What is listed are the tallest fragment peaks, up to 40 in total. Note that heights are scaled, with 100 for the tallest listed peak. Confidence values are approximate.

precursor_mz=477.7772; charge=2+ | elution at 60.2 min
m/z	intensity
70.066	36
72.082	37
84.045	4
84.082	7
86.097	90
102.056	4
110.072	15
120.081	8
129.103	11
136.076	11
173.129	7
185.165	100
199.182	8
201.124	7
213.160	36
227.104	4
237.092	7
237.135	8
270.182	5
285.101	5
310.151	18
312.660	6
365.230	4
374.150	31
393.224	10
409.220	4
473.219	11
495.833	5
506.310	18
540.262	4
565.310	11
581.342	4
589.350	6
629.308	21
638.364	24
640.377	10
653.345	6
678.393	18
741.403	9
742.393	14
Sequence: VILGVVHM[Oxidation]A (confidence 99%)
PTMs: oxidation on M8
Share of listed intensity explained: 68%
Backbone bonds with an ion: 5 of 8
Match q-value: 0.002
Marked peaks:
mz,ion
237.092,y2
374.150,y3
473.219,y4
629.308,y6
742.393,y7
213.160,b2
310.151,y3-CH4SO
409.220,y4-CH4SO
565.310,y6-CH4SO
678.393,y7-CH4SO
185.165,a2
237.135,internal VH
270.182,internal LGV
285.101,internal HM[Oxidation]
393.224,internal GVVH
72.082,imm(V)
86.097,imm(L/I)
110.072,imm(H)

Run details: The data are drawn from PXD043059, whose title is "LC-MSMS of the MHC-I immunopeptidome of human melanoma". Derived from Homo sapiens. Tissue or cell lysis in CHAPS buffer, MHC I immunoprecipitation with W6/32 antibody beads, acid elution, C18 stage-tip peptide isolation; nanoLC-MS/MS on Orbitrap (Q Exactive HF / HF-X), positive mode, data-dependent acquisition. Sample details: extract: MHC class I immunoprecipitated peptides. A protease was not used on the sample before the peptides were measured.